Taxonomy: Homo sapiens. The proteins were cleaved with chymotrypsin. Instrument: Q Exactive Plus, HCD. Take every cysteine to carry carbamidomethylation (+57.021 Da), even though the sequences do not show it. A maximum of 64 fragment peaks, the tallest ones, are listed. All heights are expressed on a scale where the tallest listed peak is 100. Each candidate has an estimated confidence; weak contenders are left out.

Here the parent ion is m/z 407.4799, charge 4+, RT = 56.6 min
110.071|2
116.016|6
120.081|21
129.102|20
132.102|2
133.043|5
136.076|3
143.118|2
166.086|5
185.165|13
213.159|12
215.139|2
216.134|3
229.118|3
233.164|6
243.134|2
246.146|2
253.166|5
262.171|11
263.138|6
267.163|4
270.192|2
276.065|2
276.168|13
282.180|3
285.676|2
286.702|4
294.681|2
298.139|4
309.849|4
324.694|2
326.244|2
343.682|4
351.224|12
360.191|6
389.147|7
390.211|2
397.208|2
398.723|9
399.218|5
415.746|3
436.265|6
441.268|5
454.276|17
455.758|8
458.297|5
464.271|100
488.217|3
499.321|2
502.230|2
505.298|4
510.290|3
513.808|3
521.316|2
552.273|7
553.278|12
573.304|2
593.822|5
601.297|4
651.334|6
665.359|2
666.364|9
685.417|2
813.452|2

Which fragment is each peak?
y1 +L 132.10
y4 2+ +RRK 286.70
y5 2+ +E 351.22
y6 2+ +E 415.75
y7 2+ +P 464.27
y7 3+ 309.85
y8 2+ +V 513.81
y9 2+ +C 593.82
y10 2+ +D 651.33
b2 +LV 213.16
b3 +L 326.24
b4 +D 441.27
b5 +C 601.30
y6-NH3 813.45
y7-NH3 2+ 455.76
y8-NH3 2+ 505.30
a2 185.17
a5 573.30
internal LD 229.12
internal DC 276.07
internal LDC 389.15
internal VLDC 488.22
Imm-C(cam) 133.04

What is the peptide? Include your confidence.
LVLDCVPEERRKL
Probability: 0.99
Next best: none in contention

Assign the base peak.
For m/z 464.271, the assignment is y7 2+: the last 7 residues (PEERRKL), charge 2+.

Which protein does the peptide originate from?
Transcription elongation regulator 1 (TCERG1, O14776), residues 1058 to 1070.